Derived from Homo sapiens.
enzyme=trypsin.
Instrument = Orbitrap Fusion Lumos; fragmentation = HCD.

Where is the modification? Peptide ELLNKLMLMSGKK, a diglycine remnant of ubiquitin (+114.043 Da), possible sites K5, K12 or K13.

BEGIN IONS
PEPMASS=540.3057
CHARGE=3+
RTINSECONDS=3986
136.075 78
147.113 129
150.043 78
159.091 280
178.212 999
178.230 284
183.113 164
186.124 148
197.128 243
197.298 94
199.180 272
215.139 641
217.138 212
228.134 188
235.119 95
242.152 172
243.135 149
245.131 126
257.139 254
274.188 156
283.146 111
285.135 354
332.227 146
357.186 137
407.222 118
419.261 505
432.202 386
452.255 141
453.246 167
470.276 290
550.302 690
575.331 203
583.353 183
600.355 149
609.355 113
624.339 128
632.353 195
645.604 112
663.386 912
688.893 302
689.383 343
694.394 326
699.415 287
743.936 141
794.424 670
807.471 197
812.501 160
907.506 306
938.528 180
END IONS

K5 fits y5 at 550.302, y6 at 663.386 and y7 at 794.424; the alternative, K12, fails to. A fit to y5 at 550.302, y6 at 663.386 and y7 at 794.424 is obtained with K5 and not with K13. Site assignment: K5 (ELLNK[GG]LMLMSGKK).

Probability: 99%
Labelled peaks: {"y1": 147.113, "y3": 332.227, "y4": 419.261, "y5": 550.302, "y6": 663.386, "y7": 794.424, "y8": 907.506, "y9++": 575.331, "y10++": 632.353, "y11++": 688.893, "b2": 243.135, "b4-H2O": 452.255, "b5-H2O": 694.394, "b6-H2O": 807.471, "b7-H2O": 938.528, "a2": 215.139, "int(GK)": 186.124, "int(LM-CO)": 217.138, "int(LN)": 228.134, "int(LM)": 245.131, "int(NK[GG])": 357.186, "int(LNK[GG])": 470.276, "int(LLNK[GG])": 583.353, "int(K[GG]LML)": 600.355}